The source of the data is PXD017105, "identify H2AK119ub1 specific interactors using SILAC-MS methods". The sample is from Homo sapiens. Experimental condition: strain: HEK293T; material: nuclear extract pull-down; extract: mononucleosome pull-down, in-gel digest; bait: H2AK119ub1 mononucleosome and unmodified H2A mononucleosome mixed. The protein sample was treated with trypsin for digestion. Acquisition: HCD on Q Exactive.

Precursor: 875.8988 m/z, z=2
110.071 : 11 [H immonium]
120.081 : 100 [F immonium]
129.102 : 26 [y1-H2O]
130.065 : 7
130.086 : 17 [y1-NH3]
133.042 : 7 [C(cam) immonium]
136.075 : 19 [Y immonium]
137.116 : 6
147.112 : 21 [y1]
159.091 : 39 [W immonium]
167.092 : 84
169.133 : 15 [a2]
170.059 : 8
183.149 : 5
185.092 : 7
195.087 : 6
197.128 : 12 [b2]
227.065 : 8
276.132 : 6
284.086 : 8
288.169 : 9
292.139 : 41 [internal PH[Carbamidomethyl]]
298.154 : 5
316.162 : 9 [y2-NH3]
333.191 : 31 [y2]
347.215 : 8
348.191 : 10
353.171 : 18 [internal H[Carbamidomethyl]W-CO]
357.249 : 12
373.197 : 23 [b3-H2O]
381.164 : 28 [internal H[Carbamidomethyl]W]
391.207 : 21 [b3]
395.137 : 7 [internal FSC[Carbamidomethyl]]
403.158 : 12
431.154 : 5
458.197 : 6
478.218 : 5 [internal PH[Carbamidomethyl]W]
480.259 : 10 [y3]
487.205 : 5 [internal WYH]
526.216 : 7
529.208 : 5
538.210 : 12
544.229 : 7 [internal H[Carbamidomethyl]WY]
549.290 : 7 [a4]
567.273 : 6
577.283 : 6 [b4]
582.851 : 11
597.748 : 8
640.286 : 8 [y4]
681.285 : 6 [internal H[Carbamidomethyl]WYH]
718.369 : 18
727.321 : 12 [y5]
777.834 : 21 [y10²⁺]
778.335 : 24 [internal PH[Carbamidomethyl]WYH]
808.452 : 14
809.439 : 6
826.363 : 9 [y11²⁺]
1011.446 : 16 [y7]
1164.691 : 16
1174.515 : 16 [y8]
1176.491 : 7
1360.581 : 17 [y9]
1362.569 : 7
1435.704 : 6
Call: VPH[Carbamidomethyl]WYHFSC[Carbamidomethyl]FWK (90%)
Mods: carbamidomethylation on H3 and carbamidomethylation on C9; Error: -2.5 ppm; Share of listed intensity explained: 65%; Cleavages seen: 10 of 11; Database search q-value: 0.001; Protein: Poly [ADP-ribose] polymerase 1 (PARP1, P09874); Observed mass: 1749.783 Da; Order taken from the database: H6-F7